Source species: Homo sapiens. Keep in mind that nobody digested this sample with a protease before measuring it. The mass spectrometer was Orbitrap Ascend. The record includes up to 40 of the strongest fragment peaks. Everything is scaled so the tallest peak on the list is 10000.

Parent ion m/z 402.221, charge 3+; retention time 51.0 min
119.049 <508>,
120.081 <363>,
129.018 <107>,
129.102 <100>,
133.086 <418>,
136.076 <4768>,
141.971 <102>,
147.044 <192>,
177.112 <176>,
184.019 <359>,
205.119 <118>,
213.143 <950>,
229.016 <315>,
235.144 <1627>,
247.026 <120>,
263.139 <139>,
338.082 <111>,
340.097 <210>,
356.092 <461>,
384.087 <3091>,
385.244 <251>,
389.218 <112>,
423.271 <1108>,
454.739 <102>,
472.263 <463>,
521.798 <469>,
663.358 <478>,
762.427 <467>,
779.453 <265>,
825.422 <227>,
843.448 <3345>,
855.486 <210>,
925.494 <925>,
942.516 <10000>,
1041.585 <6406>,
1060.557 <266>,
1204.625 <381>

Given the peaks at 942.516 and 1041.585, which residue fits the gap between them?
Gap 99.069: valine (V), residue mass 99.068.

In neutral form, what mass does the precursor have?
A neutral mass of 1203.641 Da follows from (m/z − 1.00728) × 3.

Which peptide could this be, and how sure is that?
YVYVRRYSV
Confidence in the match: 99%

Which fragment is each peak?
y7 (942.516) | y8 (1041.585) | immonium Y (136.076) | a2 (235.144) | y7-NH3 (925.494) | b5-H2O (663.358) | y6-NH3 (762.427) | y6 (779.453) | b2 (263.139) | y2 (205.119)

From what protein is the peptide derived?
StAR-related lipid transfer protein 7, mitochondrial (STARD7, Q9NQZ5), residues 228 to 236.

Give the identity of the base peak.
At m/z 942.516 the ion is y7, which denotes the last 7 residues (YVRRYSV), charge 1+.

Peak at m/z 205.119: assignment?
m/z 205.119 represents y2, namely the last 2 residues (SV), charge 1+.